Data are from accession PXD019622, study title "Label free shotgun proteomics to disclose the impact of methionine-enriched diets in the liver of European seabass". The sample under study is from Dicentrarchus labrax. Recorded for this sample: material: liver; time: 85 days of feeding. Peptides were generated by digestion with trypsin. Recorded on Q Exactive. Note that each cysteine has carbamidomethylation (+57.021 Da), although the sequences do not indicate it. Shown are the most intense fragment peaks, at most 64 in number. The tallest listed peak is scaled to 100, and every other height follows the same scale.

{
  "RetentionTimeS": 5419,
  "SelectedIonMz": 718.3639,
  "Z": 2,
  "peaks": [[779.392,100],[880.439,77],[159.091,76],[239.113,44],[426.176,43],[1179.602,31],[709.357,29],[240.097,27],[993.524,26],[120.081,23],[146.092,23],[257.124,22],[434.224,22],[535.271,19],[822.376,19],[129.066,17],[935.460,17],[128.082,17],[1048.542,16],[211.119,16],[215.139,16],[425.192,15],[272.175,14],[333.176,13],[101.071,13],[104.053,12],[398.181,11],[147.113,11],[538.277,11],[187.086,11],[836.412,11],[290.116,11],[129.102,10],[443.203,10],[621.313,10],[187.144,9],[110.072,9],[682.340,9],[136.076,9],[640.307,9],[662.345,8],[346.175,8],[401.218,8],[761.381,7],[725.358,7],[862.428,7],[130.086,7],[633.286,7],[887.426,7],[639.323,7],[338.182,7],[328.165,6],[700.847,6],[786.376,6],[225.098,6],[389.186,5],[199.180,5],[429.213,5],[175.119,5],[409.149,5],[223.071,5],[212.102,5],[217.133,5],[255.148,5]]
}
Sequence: QQWITPFTTGEK
P(correct): 99%
Modified residues: none | Precursor error: -0.8 ppm | Intensity explained: 70% | From protein: Short-chain specific acyl-CoA dehydrogenase, mitochondrial (acads, A0A8C4H9R0) | Residues: 147-158 | Observed mass: 1434.713 Da | Residues whose order the peaks leave open: G10-E11
Identified fragments: 101.071 a1, 120.081 immonium F, 129.102 y1-H2O, 130.086 y1-NH3, 147.113 y1, 159.091 immonium W, 187.144 internal-IT-CO, 215.139 internal-IT, 239.113 b2-H2O, 240.097 b2-NH3, 257.124 b2, 328.165 internal-TPF-H2O, 333.176 y3, 346.175 internal-TPF, 401.218 internal-WIT, 425.192 b3-H2O, 426.176 b3-NH3, 434.224 y4, 443.203 b3, 535.271 y5, 538.277 b4-H2O, 633.286 internal-PFTTGE, 639.323 b5-H2O, 640.307 b5-NH3, 682.340 y6, 709.357 precursor-H2O 2+, 761.381 y7-H2O, 779.392 y7, 862.428 y8-H2O, 880.439 y8, 993.524 y9, 1179.602 y10